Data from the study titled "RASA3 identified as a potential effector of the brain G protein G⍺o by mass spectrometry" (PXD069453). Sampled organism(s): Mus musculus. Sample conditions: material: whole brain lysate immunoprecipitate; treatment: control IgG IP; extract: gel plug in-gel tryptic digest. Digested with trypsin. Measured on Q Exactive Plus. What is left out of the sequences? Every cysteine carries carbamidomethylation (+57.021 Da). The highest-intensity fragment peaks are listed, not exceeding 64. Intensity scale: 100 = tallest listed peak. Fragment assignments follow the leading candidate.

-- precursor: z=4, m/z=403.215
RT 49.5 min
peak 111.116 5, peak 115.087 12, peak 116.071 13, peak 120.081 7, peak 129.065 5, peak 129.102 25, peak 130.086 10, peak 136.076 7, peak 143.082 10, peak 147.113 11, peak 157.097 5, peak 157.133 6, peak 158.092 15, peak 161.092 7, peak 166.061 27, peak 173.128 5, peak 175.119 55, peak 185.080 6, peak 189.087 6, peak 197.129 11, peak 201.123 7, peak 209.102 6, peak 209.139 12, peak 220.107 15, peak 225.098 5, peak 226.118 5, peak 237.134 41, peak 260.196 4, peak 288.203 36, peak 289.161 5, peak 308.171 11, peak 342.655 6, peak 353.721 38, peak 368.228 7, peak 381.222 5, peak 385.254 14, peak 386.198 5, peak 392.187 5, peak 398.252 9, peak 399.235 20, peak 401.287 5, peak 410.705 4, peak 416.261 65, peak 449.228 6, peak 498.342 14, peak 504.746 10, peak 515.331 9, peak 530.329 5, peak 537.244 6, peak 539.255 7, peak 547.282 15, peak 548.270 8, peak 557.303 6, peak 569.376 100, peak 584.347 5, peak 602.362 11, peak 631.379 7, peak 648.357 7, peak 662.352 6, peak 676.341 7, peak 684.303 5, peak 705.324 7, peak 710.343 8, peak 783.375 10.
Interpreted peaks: 175.119 y1, 288.203 y2, 416.261 y3, 515.331 y4, 602.362 y5, 189.087 b2, 684.303 b6, 342.655 b6 2+, 783.375 b7, 392.187 b7 2+, 504.746 b9 2+, 158.092 y1-NH3, 398.252 y3-H2O, 399.235 y3-NH3, 584.347 y5-H2O, 539.255 b10-H2O 2+, 161.092 a2
Peptide call: STSHDRVPQSVQIR (prob. 0.99)
Formula: C66H112N24O23
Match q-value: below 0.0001
Species: Mus musculus